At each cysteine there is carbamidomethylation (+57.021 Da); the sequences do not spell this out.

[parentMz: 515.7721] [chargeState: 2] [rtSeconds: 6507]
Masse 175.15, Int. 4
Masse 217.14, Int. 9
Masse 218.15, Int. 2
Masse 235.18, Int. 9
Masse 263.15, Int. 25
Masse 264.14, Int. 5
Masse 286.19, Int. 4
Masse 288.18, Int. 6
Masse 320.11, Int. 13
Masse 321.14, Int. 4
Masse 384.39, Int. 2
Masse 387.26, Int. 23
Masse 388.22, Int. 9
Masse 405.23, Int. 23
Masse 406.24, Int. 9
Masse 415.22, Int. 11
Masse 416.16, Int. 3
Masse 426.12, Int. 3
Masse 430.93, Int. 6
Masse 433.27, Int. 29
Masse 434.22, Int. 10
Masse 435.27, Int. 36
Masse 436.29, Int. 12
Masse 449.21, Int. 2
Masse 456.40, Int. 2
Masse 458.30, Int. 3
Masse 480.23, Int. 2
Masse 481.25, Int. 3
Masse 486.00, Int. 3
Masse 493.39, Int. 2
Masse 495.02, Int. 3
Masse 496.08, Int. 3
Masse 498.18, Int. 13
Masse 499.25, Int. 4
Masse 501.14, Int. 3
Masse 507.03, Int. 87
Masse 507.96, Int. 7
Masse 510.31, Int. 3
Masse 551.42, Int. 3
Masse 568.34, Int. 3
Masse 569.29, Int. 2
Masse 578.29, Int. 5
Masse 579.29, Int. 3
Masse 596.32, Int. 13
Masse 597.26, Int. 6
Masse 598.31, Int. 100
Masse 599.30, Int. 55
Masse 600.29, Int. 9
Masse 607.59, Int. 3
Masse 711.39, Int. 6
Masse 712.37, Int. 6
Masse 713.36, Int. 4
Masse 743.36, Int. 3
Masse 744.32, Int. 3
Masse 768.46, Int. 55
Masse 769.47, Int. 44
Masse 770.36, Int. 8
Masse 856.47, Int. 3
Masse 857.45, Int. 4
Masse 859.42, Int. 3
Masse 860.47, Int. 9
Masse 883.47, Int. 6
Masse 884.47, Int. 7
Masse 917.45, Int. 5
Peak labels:
- 598.31: y4
- 507.03: precursor-H2O 2+
- 768.46: y6
- 435.27: y3
- 433.27: b4
- 263.15: b2
- 405.23: a4
- 596.32: b5
- 320.11: b3
- 436.29: y3 isotope
- 415.22: b4-H2O
- 434.22: b4 isotope
- 235.18: a2
- 883.47: y7
- 597.26: b5 isotope
- 288.18: y2
- 711.39: y5
- 578.29: b5-H2O
- 175.15: y1
- 856.47: b7
- 568.34: a5
- 416.16: b4-H2O isotope
- 743.36: b6
Candidates:
  FDGLYFLR (0.99)
Modifications: none | Chemical formula: C51H71N11O12 | Calculated mass: 1029.5284 Da | Mass error: +1.2 ppm | Intensity explained: 61% | From protein: Intelectin-1 (ITLN1, Q8WWA0) | Taxon: Homo sapiens | Precursor neutral mass: 1029.530 Da | Termini: one end was not made by the enzyme | Order not shown by the fragments: none

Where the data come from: Origin (species): Homo sapiens. The sample: method: Orbitrap Fusion Lumos, trypsin digest, CID. Proteins were proteolysed with trypsin. Fragmented by CID. Low-resolution MS/MS; allow 0.5 m/z on fragment masses.